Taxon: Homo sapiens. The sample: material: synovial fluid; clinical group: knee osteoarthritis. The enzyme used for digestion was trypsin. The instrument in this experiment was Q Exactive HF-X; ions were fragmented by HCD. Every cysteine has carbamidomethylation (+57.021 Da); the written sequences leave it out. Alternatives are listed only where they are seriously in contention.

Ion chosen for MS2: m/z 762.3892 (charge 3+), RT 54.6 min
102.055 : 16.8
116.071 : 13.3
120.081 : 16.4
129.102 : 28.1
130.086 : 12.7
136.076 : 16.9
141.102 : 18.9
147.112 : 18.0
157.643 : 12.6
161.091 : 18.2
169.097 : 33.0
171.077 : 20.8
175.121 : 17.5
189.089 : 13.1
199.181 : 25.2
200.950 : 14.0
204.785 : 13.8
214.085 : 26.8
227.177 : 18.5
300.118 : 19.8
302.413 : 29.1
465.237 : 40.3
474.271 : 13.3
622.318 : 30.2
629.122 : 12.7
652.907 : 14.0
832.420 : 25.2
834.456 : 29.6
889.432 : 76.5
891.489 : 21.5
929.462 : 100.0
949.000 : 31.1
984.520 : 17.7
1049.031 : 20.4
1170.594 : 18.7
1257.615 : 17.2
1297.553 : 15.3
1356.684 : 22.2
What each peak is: y1 (147.112), y4 (474.271), y8 (832.420), y9 (929.462), y9²⁺ (465.237), y15²⁺ (834.456), y17²⁺ (949.000), y18²⁺ (984.520), y19²⁺ (1049.031), b2 (189.089), b11 (1257.615), b12 (1356.684), y1-H2O (129.102), y1-NH3 (130.086), b2-H2O (171.077), b3-H2O (300.118), a2 (161.091), int PA-CO (141.102), int PA (169.097), immonium E (102.055)
First choice: STEATQWRPSLVPASAENVNK (prob. 90%)
Modifications: none | Molecular formula: C98H157N29O34 | Calculated monoisotopic mass: 2284.1448 Da | Precursor error: +0.4 ppm | Bonds covered: 9 of 20 | Protein: Inter-alpha-trypsin inhibitor heavy chain H4 (ITIH4, Q14624) | Location: 316-336 | Measured neutral mass: 2284.146 Da | Peptide ends: one end was not made by the enzyme